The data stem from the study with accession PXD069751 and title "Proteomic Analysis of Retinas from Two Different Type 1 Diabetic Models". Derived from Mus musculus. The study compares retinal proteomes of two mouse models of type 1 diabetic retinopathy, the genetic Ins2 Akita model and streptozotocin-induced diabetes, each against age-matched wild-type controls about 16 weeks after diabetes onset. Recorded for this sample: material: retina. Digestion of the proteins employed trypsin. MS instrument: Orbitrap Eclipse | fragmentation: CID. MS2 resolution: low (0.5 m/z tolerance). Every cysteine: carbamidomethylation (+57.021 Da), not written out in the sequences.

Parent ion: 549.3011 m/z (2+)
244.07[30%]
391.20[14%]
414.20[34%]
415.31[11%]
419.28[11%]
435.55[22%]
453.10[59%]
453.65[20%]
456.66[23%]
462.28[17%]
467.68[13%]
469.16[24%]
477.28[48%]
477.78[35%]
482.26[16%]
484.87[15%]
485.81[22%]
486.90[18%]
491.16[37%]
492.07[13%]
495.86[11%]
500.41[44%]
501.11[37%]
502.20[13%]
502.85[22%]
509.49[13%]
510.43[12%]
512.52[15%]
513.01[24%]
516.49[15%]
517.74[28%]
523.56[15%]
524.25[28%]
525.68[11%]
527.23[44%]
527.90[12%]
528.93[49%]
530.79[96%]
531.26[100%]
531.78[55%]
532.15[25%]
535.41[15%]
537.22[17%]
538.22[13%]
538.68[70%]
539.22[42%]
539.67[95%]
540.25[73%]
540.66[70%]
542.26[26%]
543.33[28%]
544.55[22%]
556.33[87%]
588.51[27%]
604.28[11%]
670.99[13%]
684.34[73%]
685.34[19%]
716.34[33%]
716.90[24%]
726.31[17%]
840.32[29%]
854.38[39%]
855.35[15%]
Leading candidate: GSLGVQPSQPK
Match confidence: 99%
Theoretical neutral mass: 1096.5877 Da
Error: -0.0 ppm
Cleavages seen: 6 of 10
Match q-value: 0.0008
From protein: Sterile alpha motif domain-containing protein 11 (Samd11, Q1RNF8)
Location: 296-306
Order not shown by the fragments: G1-S2, G4-V5, P7-S8, P10-K11
Annotated peaks: [(244.07, "y2 +PK"), (556.33, "y5 +PSQ"), (684.34, "y6 +Q"), (840.32, "y8 +GV"), (477.28, "y9^2 +L"), (414.20, "b5"), (542.26, "b6 +Q"), (726.31, "b8 +PS"), (854.38, "b9 +Q"), (524.25, "b6-H2O"), (540.25, "p-H2O^2"), (415.31, "b5 13C"), (685.34, "y6 13C"), (855.35, "b9 13C")]